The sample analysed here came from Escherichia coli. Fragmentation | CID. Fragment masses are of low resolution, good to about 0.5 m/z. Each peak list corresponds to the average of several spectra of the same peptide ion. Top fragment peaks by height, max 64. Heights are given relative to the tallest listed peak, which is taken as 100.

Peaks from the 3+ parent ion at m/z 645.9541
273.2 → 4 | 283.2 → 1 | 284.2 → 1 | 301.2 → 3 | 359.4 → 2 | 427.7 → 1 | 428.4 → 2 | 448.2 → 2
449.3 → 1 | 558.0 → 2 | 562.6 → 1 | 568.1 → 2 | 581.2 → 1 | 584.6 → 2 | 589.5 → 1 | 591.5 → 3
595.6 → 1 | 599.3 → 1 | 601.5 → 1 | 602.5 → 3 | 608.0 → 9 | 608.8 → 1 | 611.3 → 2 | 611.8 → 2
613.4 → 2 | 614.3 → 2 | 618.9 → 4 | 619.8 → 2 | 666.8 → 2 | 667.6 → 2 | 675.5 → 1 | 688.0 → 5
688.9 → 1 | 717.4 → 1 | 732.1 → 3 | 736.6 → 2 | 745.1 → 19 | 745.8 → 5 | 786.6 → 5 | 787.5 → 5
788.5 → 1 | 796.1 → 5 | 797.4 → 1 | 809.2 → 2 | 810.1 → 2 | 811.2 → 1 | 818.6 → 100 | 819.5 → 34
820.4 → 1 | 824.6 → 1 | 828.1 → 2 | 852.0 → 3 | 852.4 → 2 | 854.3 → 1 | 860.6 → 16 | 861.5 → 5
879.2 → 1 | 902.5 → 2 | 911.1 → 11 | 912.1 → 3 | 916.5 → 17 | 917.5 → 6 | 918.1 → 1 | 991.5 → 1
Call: NWFNLM(+15.99)MEHQDDLAR (prob. 65%); or NWFNLMM(+15.99)EHQDDLAR (prob. 30%)
The peaks do not settle the modification site.
Protein match: Succinate-semialdehyde dehydrogenase [NADP(+)] GabD (gabD, P25526); Location: 78-92; Taxon: Escherichia coli
Assignments for the leading candidate: y9^2 at 558.0; y11^2 at 688.0; y12^2 at 745.1; y13^2 at 818.6; y14^2 at 911.1; y14^3 at 608.0; b2 at 301.2; b3 at 448.2; a2 at 273.2